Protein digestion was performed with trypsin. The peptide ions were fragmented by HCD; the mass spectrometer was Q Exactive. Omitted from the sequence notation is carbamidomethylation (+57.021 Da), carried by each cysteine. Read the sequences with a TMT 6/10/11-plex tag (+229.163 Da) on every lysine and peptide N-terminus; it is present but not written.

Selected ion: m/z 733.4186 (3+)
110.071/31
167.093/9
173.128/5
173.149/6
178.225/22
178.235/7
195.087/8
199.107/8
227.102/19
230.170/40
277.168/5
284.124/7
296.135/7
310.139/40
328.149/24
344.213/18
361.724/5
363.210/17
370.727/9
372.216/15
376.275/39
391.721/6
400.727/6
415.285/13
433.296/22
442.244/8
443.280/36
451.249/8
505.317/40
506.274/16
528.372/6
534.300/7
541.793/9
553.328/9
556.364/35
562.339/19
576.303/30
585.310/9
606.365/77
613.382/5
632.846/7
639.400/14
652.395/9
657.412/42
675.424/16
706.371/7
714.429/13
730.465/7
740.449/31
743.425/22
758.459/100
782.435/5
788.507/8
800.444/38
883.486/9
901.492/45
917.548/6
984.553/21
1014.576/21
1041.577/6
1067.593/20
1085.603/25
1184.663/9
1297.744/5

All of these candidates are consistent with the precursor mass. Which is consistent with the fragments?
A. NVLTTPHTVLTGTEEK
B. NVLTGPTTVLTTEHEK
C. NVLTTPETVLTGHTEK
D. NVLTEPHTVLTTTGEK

Result: C, NVLTTPETVLTGHTEK.

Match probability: 0.99
Annotated peaks: 110.071 [imm(H)], 167.093 [int GH-28], 195.087 [int GH], 199.107 [int TP], 227.102 [int PE], 230.170 [intact tag], 296.135 [int TGH], 310.139 [int TPE-18], 328.149 [int TPE], 344.213 [b1], 363.210 [y4-18^2+], 372.216 [y4^2+], 376.275 [y1], 391.721 [y5-18^2+], 400.727 [y5^2+], 415.285 [a2], 442.244 [y6-18^2+], 443.280 [b2], 451.249 [y6^2+], 505.317 [y2], 528.372 [a3], 556.364 [b3], 606.365 [y3], 639.400 [b4-18], 657.412 [b4], 730.465 [a5], 740.449 [b5-18], 743.425 [y4], 758.459 [b5], 782.435 [y5-18], 800.444 [y5], 883.486 [y6-18], 901.492 [y6], 984.553 [b7], 1014.576 [y7], 1067.593 [b8-18], 1085.603 [b8], 1184.663 [b9], 1297.744 [b10]
Likely also present: VSHVSTGGGASLELLEGK, 3+, precursor 733.75. Ions: 433.296 [y2], 553.328 [b3], 562.339 [y3], 652.395 [b4], 675.424 [y4], 788.507 [y5], 917.548 [y6]